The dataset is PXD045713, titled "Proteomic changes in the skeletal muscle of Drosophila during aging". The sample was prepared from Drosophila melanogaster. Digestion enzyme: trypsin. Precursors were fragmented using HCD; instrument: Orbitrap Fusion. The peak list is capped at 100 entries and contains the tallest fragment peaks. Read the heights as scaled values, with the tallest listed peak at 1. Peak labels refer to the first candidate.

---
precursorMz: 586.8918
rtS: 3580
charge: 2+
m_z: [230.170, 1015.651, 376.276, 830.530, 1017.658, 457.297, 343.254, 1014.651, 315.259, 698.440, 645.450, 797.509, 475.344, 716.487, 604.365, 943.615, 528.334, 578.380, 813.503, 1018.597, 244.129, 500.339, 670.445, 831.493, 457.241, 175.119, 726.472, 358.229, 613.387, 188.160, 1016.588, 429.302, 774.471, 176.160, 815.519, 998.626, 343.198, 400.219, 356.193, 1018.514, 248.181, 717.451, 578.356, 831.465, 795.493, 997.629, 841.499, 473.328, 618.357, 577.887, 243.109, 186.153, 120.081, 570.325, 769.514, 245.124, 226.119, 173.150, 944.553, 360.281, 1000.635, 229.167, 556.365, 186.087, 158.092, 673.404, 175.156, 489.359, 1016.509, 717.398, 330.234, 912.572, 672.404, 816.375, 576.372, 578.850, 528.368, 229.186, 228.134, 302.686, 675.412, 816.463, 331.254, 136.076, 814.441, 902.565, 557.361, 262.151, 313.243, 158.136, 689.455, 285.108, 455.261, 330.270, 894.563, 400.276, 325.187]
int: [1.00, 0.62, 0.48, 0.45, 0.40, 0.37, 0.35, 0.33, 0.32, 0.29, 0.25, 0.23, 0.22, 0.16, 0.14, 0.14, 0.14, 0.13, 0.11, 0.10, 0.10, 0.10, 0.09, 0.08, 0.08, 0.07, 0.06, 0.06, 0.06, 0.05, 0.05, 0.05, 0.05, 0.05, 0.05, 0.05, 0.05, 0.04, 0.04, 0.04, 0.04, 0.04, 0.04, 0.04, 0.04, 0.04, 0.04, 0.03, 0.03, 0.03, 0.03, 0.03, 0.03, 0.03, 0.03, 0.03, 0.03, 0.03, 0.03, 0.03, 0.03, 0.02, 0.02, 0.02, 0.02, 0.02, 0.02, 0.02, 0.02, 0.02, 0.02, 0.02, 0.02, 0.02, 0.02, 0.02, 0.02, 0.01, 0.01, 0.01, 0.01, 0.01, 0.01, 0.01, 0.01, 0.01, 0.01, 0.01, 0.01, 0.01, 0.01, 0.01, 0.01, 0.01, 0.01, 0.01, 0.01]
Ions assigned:
y1+ +K[+229.1629] 376.276
y2+ +V 475.344
y4+ +GL 645.450
y5+ +A 716.487
y6+ +N 830.530
b1+ +[+229.1629]-I 343.254
b2+ +N 457.297
b3+ +A 528.334
b5+ +GL 698.440
b6+ +V 797.509
y6-NH3+ 813.503
a1+ 315.259
a2+ 429.302
a3+ 500.339
a5+ 670.445
a6+ 769.514
p-H2O++ 577.887
p-NH3++ 578.380
internal NA-CO 158.092
internal NA 186.087
internal NAG 243.109
internal NAGL 356.193
whole tag 230.170
Leading candidate: [+229.1629]-INAGLVK[+229.1629]
Match confidence: likely
Neutral mass: 1171.769 Da